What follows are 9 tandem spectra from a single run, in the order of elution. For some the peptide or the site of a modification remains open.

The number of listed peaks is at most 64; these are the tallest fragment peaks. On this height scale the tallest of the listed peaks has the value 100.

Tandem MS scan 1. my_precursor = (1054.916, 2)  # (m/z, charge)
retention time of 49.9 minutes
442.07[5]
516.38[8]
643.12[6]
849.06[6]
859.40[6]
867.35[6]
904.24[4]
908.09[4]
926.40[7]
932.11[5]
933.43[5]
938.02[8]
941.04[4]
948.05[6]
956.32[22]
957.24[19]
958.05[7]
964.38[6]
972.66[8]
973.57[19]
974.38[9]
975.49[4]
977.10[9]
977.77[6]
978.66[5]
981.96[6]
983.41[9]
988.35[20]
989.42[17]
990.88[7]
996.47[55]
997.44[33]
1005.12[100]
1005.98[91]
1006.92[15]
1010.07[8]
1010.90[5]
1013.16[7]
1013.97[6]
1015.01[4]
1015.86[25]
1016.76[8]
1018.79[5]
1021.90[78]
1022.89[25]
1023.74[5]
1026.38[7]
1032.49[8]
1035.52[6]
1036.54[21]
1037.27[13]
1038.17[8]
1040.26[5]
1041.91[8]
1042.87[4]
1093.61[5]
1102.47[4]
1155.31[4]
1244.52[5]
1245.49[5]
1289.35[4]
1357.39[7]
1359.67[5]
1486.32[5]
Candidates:
1. ASYDSVEDSS(ph)ESENSPVAR - likely, 70%
2. ASYDSVEDS(ph)SESENSPVAR - unlikely, 25%
The site of the modification is ambiguous.
From protein: Protein piccolo (Pclo, Q9QYX7)
Residues: 1443-1461
Peak annotations under the best match: 859.40 (y8), 867.35 (b8), 926.40 (a9), 988.35 (y9), 1357.39 (y12)

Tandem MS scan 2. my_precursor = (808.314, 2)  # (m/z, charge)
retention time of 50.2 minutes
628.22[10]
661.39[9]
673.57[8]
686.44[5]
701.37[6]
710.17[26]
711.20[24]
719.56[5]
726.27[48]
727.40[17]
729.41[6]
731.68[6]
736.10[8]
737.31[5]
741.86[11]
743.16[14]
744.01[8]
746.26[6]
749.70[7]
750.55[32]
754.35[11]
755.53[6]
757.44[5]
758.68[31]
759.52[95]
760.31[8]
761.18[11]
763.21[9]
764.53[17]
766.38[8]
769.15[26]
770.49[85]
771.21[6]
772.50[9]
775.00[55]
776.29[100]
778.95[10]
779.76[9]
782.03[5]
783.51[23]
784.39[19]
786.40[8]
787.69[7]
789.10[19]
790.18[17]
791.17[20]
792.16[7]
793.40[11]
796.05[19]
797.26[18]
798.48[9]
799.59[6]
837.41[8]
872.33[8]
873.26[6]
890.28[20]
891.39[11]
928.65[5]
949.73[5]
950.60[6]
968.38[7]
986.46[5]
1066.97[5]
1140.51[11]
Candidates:
1. ASMADGDLEPEEGS(ph)K - confident, 99%
Modified residues: phosphorylation on S14
Chemical formula: C61H99N16O31PS
From protein: Tau-tubulin kinase 1 (Ttbk1, Q6PCN3)
Residues: 814-828
Peak annotations: 628.22 (y6-H3PO4 or y11²⁺), 726.27 (y6), 727.40 (y6 13C), 757.44 (y7-H3PO4), 759.52 (precursor-H3PO4²⁺), 761.18 (b8), 837.41 (y7-H2O), 872.33 (b9-H2O), 890.28 (b9), 891.39 (b9 13C), 968.38 (y8), 1140.51 (y10)

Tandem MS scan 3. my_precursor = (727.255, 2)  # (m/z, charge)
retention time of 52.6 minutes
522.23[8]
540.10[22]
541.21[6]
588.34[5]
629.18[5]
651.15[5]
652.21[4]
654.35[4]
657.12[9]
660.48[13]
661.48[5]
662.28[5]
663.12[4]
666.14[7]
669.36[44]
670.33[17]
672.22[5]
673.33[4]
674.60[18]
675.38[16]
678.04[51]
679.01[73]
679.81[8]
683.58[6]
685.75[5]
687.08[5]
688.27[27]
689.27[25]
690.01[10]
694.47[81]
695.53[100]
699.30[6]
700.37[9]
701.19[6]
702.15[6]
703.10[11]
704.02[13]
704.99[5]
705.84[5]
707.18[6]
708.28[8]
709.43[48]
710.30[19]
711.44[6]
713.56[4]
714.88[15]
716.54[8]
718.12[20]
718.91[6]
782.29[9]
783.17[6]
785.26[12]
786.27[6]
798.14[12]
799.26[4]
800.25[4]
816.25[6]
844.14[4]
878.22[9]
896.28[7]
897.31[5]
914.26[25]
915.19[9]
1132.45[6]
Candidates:
1. DSS(ph)STNLESMDTS - unlikely, 30%
2. DSSS(ph)TNLESMDTS - unlikely, 30%
3. DS(ph)SSTNLESMDTS - unlikely, 25%
4. DSSST(ph)NLESMDTS - unlikely, 5%
The site of the modification is ambiguous.
From protein: Cullin-associated NEDD8-dissociated protein 1 (Cand1, Q6ZQ38)
Residues: 1218-1230
Peak annotations under the best match: 522.23 (y5-H2O), 540.10 (b5-H2O or y5), 651.15 (y6-H2O), 669.36 (y6), 670.33 (y6 13C), 672.22 (b6), 678.04 (precursor-H3PO4²⁺), 718.12 (precursor-H2O²⁺), 782.29 (y7), 785.26 (b7), 786.27 (b7 13C), 816.25 (b8-H3PO4), 914.26 (b8), 915.19 (b8 13C), 1132.45 (b10)

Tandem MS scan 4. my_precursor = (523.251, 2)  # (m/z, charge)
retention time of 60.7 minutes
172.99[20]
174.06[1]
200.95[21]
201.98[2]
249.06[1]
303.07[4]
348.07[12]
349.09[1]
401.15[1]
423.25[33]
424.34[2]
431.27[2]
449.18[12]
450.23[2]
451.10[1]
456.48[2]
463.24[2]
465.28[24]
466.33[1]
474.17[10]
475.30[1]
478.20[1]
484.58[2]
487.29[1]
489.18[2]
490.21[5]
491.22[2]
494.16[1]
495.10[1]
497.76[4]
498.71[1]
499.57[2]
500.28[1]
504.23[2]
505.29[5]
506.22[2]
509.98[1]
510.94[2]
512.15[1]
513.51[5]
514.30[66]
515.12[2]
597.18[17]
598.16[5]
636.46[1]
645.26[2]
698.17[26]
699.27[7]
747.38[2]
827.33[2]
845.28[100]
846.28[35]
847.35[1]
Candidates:
1. SIFTPVS(ph)SK - possible, 50%
2. SIFTPVSS(ph)K - possible, 45%
The site of the modification is ambiguous.
From protein: Adhesion G protein-coupled receptor B3 (Adgrb3, Q80ZF8)
Residues: 744-752
Peak annotations under the best match: 172.99 (a2), 200.95 (b2), 303.07 (y3-H3PO4), 348.07 (b3), 423.25 (y7²⁺), 449.18 (b4), 450.23 (b4 13C), 474.17 (precursor-H3PO4²⁺), 514.30 (precursor-H2O²⁺), 597.18 (y5), 598.16 (y5 13C), 645.26 (b6), 698.17 (y6), 699.27 (y6 13C), 747.38 (y7-H3PO4), 845.28 (y7), 846.28 (y7 13C)

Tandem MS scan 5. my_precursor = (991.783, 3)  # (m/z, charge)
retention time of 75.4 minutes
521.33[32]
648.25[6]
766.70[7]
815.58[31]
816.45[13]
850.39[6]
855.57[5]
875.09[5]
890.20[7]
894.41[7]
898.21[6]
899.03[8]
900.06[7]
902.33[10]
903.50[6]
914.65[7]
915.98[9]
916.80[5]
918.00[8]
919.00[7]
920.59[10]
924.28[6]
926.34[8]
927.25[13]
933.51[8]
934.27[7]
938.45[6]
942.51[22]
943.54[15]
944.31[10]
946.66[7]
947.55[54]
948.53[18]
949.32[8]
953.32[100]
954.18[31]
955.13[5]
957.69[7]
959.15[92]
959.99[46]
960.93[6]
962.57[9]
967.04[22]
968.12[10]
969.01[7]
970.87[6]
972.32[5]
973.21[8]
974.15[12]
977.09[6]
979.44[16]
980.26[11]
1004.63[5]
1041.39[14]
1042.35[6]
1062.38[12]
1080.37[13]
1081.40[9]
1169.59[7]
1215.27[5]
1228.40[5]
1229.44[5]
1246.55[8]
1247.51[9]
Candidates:
1. EVHDELEDLPS(ph)PPPPLSPPPTTS(ph)PHK - likely, 65%
2. EVHDELEDLPSPPPPLS(ph)PPPTTS(ph)PHK - unlikely, 10%
3. EVHDELEDLPS(ph)PPPPLSPPPTT(ph)SPHK - unlikely, 5%
4. EVHDELEDLPS(ph)PPPPLSPPPT(ph)TSPHK - unlikely, 5%
The site of the modification is ambiguous.
From protein: Gephyrin (Gphn, Q8BUV3)
Residues: 178-203
Peak annotations under the best match: 521.33 (y9²⁺), 815.58 (y15²⁺), 899.03 (y16²⁺), 918.00 (b17-H3PO4²⁺), 926.34 (y8-H2O), 927.25 (y8-NH3), 947.55 (y17²⁺), 959.15 (precursor-H3PO4³⁺), 967.04 (b17²⁺), 1041.39 (y9), 1042.35 (y9 13C), 1062.38 (b9-H2O), 1080.37 (b9), 1081.40 (b9 13C), 1246.55 (b11-H3PO4), 1247.51 (y22²⁺)

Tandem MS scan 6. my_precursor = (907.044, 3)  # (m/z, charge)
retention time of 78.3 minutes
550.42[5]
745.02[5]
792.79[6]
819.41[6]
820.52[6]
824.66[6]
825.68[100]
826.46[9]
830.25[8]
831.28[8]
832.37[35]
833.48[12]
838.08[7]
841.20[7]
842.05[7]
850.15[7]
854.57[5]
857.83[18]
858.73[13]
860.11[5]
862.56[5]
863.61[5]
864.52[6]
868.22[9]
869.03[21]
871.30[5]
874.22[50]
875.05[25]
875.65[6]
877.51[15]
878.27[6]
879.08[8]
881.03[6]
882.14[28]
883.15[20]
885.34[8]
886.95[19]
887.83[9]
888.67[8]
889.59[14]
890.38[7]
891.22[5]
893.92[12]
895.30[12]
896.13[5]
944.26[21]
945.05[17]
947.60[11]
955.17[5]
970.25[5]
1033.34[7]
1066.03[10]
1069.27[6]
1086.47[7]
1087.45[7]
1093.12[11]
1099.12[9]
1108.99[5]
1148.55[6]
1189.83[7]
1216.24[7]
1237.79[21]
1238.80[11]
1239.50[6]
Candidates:
1. AQDS(ph)VGRSDNEMC(cam)ELDPGQFIDR - likely, 65%
2. AQDSVGRS(ph)DNEMC(cam)ELDPGQFIDR - unlikely, 20%
The site of the modification is ambiguous.
From protein: Prospero homeobox protein 1 (Prox1, P48437)
Residues: 288-310
Peak annotations under the best match: 550.42 (y4), 830.25 (b14²⁺), 832.37 (y7), 833.48 (y7 13C), 838.08 (b15-H3PO4²⁺), 862.56 (y14²⁺), 874.22 (precursor-H3PO4³⁺), 886.95 (b15²⁺), 895.30 (b16-H3PO4²⁺), 944.26 (b16²⁺ or b17-H3PO4²⁺), 947.60 (y8), 1239.50 (b11)

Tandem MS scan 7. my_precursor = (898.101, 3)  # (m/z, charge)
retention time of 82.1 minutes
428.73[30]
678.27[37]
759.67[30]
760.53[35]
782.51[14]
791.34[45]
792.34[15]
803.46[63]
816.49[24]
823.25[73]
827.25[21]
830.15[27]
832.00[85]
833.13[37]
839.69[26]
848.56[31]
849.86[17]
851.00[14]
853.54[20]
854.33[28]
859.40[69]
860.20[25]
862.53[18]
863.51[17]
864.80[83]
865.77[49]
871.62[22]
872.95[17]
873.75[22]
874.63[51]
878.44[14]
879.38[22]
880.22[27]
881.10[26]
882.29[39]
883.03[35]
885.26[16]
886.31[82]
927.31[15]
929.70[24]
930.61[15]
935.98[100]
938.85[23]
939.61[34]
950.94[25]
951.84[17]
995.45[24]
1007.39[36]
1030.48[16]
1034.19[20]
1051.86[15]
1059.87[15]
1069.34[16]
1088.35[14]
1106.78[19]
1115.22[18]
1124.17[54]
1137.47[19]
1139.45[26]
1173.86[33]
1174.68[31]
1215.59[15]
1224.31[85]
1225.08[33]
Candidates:
1. NMTVEQLLTGSPTS(ph)PTVEPEKPTR - possible, 60%
2. NMTVEQLLTGS(ph)PTSPTVEPEKPTR - unlikely, 10%
3. NMTVEQLLTGSPTSPT(ph)VEPEKPTR - unlikely, 10%
4. NMTVEQLLTGSPT(ph)SPTVEPEKPTR - unlikely, 5%
The site of the modification is ambiguous.
From protein: (E3-independent) E2 ubiquitin-conjugating enzyme UBE2O (Ube2o, Q6ZPJ3)
Residues: 823-846
Peak annotations under the best match: 428.73 (y7²⁺), 759.67 (y13²⁺), 803.46 (y14²⁺), 816.49 (b7 or y22³⁺), 832.00 (y15²⁺), 882.29 (y16²⁺), 938.85 (y17²⁺), 995.45 (y18²⁺), 1030.48 (b9), 1059.87 (y19²⁺), 1124.17 (y20²⁺), 1173.86 (y21²⁺), 1224.31 (y22²⁺)

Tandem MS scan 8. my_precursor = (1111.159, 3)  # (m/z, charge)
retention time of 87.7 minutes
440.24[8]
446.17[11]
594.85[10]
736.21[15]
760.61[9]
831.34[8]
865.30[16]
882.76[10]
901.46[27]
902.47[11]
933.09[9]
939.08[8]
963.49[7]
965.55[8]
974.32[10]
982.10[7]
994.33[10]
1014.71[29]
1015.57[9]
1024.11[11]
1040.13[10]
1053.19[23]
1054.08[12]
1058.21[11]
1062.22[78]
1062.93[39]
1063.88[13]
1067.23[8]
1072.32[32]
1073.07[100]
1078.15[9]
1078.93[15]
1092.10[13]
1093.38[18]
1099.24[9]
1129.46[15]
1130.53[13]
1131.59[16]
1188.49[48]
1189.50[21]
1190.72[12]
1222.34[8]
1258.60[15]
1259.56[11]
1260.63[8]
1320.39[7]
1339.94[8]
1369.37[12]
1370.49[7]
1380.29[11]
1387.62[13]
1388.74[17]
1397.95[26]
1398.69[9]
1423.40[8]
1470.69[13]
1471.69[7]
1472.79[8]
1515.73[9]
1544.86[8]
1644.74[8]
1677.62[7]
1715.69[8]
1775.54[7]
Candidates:
1. KLES(ph)PPPSTNPFLEDETT(ph)PEMEELALEK - possible, 60%
2. KLESPPPS(ph)TNPFLEDETT(ph)PEMEELALEK - unlikely, 20%
3. KLESPPPST(ph)NPFLEDETT(ph)PEMEELALEK - unlikely, 5%
The site of the modification is ambiguous.
From protein: Vacuolar protein sorting-associated protein 53 homolog (Vps53, Q8CCB4)
Residues: 374-401
Peak annotations under the best match: 440.24 (b4-H3PO4), 594.85 (y10²⁺), 760.61 (b14-H3PO4²⁺), 831.34 (y7), 882.76 (b16-H3PO4²⁺), 933.09 (b17-H3PO4²⁺), 982.10 (b17²⁺), 1072.32 (b18²⁺ or b19-H3PO4²⁺), 1078.93 (precursor-H3PO4³⁺), 1092.10 (y18-H2O²⁺), 1131.59 (b10), 1188.49 (y10), 1189.50 (y10 13C), 1339.94 (y23-H2O²⁺), 1369.37 (y11), 1370.49 (y11 13C), 1380.29 (b23²⁺), 1387.62 (b24-H3PO4²⁺), 1388.74 (y24-H2O²⁺), 1397.95 (y24²⁺), 1423.40 (b25-H3PO4²⁺), 1470.69 (y12), 1715.69 (b15-NH3)

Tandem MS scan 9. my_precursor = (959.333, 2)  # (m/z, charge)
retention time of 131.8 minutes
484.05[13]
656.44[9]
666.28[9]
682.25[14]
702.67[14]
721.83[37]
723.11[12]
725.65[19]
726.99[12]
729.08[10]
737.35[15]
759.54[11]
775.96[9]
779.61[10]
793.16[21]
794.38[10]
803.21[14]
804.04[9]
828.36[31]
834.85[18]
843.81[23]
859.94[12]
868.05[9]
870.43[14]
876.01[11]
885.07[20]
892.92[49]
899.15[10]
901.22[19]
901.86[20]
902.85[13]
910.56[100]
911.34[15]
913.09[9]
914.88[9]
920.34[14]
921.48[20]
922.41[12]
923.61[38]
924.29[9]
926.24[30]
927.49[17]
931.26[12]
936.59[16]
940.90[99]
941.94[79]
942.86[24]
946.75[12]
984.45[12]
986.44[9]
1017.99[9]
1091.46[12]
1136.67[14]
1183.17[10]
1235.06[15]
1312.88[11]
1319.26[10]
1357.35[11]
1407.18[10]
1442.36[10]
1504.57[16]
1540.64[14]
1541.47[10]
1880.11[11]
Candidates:
1. RGGGS(ph)GGGDESEGEEVDED - probable, 85%
Modified residues: phosphorylation on S5
Chemical formula: C68H105N22O41P
From protein: Transcriptional regulator protein Pur-beta (Purb, O35295)
Residues: 306-324
Peak annotations: 666.28 (b8), 721.83 (b16-H3PO4²⁺), 828.36 (b17²⁺), 892.92 (b18²⁺), 910.56 (precursor-H3PO4²⁺), 921.48 (y8), 922.41 (y8 13C), 1540.64 (b16), 1541.47 (b16 13C)

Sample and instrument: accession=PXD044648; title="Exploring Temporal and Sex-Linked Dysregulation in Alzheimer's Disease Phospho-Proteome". Organism: Mus musculus. Global hippocampal phosphoproteome profiling of the 5XFAD familial Alzheimer's disease mouse model versus wild-type mice across three ages (three, six and nine months) with equal numbers of males and females. These runs belong to the nine-month time point. Hippocampus lysed in 2% SDS with protease/phosphatase inhibitors, FASP digestion with LysC/trypsin, C18 desalting, TiO2 phosphopeptide enrichment; 300 ng injected, randomized; NanoAcquity UPLC with Orbitrap Elite LC-MS/MS. Conditions of this sample: material: hippocampus; time: 9 months of age; extract: TiO2-enriched phosphopeptides. Proteins were digested with trypsin. Mass spectrometer LTQ Orbitrap Elite, fragmentation CID. Fragment m/z values are accurate only to about 0.5.